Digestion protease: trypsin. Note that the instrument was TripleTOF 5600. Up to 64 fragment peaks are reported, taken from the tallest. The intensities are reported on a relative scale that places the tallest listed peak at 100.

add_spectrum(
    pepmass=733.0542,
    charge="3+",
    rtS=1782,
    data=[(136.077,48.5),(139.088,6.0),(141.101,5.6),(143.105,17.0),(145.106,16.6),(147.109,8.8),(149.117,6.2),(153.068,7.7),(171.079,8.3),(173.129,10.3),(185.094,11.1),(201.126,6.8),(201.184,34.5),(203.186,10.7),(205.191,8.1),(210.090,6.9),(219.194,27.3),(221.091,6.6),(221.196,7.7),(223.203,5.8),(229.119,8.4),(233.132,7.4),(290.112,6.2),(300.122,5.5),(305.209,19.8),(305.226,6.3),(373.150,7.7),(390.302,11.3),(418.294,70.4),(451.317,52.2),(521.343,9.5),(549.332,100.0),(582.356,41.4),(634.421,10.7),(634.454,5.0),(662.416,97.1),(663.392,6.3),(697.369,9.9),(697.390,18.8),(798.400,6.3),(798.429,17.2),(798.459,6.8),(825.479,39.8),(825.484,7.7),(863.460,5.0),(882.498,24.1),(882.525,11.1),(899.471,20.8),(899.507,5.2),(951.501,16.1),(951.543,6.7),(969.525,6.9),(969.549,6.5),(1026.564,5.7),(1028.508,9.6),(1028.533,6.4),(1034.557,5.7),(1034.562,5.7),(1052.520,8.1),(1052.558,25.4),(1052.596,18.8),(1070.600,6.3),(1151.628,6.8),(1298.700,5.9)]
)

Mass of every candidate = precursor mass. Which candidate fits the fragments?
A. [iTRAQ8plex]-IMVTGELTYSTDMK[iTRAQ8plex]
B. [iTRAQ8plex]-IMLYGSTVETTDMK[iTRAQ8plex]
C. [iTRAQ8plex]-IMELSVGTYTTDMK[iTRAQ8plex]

Answer: B ([iTRAQ8plex]-IMLYGSTVETTDMK[iTRAQ8plex]). b and y ions with a match: 6 for A, 14 for B and 8 for C.

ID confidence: near certain, 99%
Peaks accounted for:
| m/z | ion |
|---|---|
| 136.077 | imm. Y |
| 221.091 | int. YG |
| 229.119 | int. VE |
| 305.209 | tag ion |
| 390.302 | a1 |
| 418.294 | b1 |
| 451.317 | y1 |
| 521.343 | a2 |
| 549.332 | b2 |
| 582.356 | y2 |
| 634.421 | a3 |
| 662.416 | b3 |
| 697.390 | y3 |
| 798.429 | y4 |
| 825.484 | b4 |
| 882.498 | b5 |
| 899.471 | y5 |
| 951.543 | b6-H2O |
| 969.549 | b6 |
| 1028.533 | y6 |
| 1052.558 | b7-H2O |
| 1070.600 | b7 |
| 1151.628 | b8-H2O |
| 1298.700 | b9 |